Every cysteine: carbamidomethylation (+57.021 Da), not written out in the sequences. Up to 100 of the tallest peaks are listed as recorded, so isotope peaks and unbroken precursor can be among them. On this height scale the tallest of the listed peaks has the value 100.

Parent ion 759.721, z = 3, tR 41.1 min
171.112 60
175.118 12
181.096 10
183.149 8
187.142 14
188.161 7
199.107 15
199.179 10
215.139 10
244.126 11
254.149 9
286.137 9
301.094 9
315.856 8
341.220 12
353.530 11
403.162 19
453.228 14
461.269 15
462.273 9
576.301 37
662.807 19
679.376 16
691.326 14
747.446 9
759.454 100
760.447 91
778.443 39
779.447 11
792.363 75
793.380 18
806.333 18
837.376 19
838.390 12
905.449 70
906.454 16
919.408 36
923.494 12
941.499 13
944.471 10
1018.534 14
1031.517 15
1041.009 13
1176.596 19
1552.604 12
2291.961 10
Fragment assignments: 171.112 a2, 181.096 b2-H2O, 187.142 internal-TI-CO, 199.107 b2, 215.139 internal-TI, 453.228 y8(2+), 461.269 y4, 462.273 y4 13C, 576.301 y5, 679.376 b7, 691.326 y6, 778.443 b8, 779.447 b8 13C, 792.363 y7, 905.449 y8, 906.454 y8 13C, 923.494 b9-H2O, 941.499 b9, 1018.534 y9, 1031.517 y19-NH3(2+), 1176.596 y11
Leading candidate: TPPNGLVVYCGTIITDDGKEK (secure)
Mods: only the fixed ones | Molecular formula: C99H161N25O34S | Calculated monoisotopic mass: 2276.1358 Da | Share of listed intensity explained: 50% | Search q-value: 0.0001 | Protein: Eukaryotic peptide chain release factor subunit 1 (TGGT1_304710, S7UUD7) | Position in protein: 471-491 | Observed mass: 2276.141 Da | Order not fixed by the main ion series: T1-P2, P3-V7, G11-T12, G18-K21

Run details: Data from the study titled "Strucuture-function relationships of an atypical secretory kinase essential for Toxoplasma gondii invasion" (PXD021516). Species: Toxoplasma gondii GT1. RON4 immunoprecipitate run into SDS-PAGE gel, in-gel trypsin digestion, nanoLC (Easy nLC 1000, C18) on Q Exactive Plus Orbitrap. Digestion was done with trypsin. Acquisition instrument: Q Exactive Plus.